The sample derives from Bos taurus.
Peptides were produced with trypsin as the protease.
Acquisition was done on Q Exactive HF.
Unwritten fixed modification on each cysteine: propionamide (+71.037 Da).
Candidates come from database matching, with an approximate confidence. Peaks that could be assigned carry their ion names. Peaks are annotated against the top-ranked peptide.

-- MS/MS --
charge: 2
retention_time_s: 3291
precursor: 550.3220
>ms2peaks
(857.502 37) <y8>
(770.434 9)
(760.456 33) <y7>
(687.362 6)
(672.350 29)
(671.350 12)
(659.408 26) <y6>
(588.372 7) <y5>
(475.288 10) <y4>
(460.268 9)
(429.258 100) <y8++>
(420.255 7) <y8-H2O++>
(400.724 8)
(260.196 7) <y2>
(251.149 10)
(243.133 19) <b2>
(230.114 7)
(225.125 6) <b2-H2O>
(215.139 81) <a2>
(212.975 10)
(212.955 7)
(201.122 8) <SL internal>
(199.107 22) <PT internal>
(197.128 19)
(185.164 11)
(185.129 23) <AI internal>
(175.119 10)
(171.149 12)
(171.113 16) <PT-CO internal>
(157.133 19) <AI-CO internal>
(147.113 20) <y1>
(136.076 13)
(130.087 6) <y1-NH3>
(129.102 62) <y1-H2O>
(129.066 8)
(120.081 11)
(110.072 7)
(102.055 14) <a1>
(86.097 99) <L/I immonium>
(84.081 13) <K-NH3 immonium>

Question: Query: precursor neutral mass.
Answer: Take the m/z, subtract 1.00728, multiply what remains by 2, and you get 1098.629 Da.

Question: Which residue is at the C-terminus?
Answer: Lysine, symbol K.

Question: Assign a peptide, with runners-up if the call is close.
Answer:
1. EIPTAIQSLK | 99%

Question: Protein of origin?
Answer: ATP synthase F(0) complex subunit g, mitochondrial (ATP5MG, Q28852), residues 45 to 54; it is shared, with other genes numbering 1.

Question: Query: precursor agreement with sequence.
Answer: Using the theoretical m/z of 550.3215, one obtains an error of +0.9 ppm.

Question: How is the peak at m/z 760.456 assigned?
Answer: It is y7 at m/z 760.456: the last 7 residues (TAIQSLK), charge 1+.